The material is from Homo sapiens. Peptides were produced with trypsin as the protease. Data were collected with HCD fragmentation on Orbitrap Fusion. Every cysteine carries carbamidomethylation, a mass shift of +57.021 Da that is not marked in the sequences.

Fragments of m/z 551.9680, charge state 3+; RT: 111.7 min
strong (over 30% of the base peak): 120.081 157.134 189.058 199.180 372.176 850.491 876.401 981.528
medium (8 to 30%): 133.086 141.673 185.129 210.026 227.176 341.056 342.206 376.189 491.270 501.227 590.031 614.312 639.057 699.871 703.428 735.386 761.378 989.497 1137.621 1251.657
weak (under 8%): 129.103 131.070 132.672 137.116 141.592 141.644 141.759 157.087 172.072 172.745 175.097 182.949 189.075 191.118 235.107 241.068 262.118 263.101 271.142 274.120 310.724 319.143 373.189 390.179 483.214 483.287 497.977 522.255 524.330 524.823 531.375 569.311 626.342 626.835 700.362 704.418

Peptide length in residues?
It has 15 residues.

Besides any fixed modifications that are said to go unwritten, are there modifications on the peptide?
Yes, it is modified: a heavy SILAC label on R12 and a heavy SILAC label on K15.

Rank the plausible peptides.
1. ALAFNGVMFGDR[Label:13C(6)15N(4)]PLK[Label:13C(6)15N(2)]	0.99

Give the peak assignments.
120.081: imm. F, 137.116: y1-H2O, 157.134: a2, 185.129: b2, 271.142: int(NGV), 319.143: int(FNG), 390.179: int(AFNG), 491.270: y8²⁺, 531.375: y4, 569.311: y10²⁺, 626.342: y11²⁺, 699.871: y12²⁺, 703.428: y6, 735.386: y13²⁺, 850.491: y7, 981.528: y8, 1137.621: y10, 1251.657: y11

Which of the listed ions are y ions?
y4, y6, y7, y8, y10, y11, y12 and y13.

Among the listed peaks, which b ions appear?
b2.

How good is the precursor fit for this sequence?
Referenced to the computed m/z of 551.9682, the error is -0.4 ppm.